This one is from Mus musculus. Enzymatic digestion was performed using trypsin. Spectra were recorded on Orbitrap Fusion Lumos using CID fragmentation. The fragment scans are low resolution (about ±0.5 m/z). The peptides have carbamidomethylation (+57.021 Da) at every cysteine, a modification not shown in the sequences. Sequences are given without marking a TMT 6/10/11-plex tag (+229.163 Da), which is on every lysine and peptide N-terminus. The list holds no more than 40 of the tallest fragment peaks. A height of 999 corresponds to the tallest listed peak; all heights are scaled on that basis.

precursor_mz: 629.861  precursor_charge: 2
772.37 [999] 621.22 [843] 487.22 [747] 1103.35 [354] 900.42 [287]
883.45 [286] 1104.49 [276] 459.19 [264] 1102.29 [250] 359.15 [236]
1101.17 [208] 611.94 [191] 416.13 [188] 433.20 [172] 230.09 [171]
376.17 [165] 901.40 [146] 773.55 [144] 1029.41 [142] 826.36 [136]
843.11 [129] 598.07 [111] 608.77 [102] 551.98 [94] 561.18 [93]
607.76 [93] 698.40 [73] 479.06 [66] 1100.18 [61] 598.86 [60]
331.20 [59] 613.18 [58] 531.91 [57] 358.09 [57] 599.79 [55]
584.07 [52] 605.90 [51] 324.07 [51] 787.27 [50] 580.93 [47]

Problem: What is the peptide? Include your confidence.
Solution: EGAPNQGK, 0.99

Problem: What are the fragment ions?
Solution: a1+ at 331.20, y1-H2O+ at 358.09, b1+ at 359.15, y1+ at 376.17, b2+ at 416.13, y2+ at 433.20, a3+ at 459.19, b3+ at 487.22, y3+ at 561.18, b5+ at 698.40, y5+ at 772.37, y5+ 13C at 773.55, b6+ at 826.36, b7+ at 883.45, y7+ at 900.42, y7+ 13C at 901.40

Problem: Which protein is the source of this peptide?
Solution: Ribosome-binding protein 1 (Rrbp1, Q99PL5), residues 774 to 781.

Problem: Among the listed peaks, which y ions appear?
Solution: y1, y2, y3, y5 and y7.

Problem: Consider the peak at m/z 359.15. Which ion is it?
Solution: The identity of the m/z 359.15 peak is b1+: the first residue (E), charge 1+.

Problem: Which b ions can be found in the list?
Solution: b1, b2, b3, b5, b6 and b7.